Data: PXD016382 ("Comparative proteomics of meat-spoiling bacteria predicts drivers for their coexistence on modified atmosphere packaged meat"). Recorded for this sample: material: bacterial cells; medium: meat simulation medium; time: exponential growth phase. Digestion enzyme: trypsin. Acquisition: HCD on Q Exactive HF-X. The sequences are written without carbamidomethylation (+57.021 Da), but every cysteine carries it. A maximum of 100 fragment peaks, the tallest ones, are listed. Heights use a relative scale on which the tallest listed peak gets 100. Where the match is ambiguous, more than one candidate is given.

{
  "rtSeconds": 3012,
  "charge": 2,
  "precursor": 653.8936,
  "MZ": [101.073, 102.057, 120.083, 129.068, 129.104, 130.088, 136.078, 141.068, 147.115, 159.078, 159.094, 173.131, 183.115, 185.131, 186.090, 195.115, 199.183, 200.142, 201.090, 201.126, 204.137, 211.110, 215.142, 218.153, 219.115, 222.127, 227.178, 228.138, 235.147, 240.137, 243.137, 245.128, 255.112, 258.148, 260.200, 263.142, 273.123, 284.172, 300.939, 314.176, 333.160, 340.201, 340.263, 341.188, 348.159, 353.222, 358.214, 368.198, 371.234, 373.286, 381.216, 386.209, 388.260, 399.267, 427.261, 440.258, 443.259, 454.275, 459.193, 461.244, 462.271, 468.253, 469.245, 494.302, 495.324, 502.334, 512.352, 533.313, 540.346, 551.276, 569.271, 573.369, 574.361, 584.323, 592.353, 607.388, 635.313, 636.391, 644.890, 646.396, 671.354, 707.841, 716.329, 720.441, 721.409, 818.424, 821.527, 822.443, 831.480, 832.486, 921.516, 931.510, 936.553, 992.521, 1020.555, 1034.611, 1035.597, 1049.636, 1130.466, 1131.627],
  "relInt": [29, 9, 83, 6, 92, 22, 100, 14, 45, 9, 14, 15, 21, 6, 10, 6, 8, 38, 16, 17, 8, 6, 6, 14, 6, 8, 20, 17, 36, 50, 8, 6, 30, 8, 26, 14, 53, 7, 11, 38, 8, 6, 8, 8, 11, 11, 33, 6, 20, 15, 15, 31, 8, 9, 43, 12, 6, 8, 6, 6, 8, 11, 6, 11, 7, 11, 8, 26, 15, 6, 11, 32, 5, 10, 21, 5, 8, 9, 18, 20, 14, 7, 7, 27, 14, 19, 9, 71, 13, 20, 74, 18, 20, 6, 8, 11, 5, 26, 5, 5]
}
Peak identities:
136.078	imm. Y
129.104	y1-H2O
240.137	b2-H2O
147.115	y1
200.142	y2-H2O
1049.636	y9
130.088	y1-NH3
371.234	b3
936.553	y8
644.890	parent-H2O++
201.126	y2-NH3
381.216	y3
218.153	y2
494.302	y4
353.222	b3-H2O
468.253	b4-H2O
821.527	y7
102.057	a1
340.263	LLL internal
258.148	b2
443.259	LDTL internal
607.388	y5
Call: EKLDTLLLYAK
Posterior probability: 0.99
Modified residues: none
Molecular formula: C61H103N13O18
Calculated monoisotopic mass: 1305.7544 Da
Explained intensity: 30%
Backbone bonds with an ion: 8 of 10
Protein match: Universal stress protein (RAK27_17375, A0AAW9K0Q5)
Species: Carnobacterium maltaromaticum
Order not fixed by the main ion series: E1-K2, T5-L6
Looks chimeric with: GTNIVTEGFQLK/2 at m/z 653.86, with b2 159.078, y2 260.200, b3 273.123, b4 386.209, y3 388.260, y5 592.353, y7 822.443, y8 921.516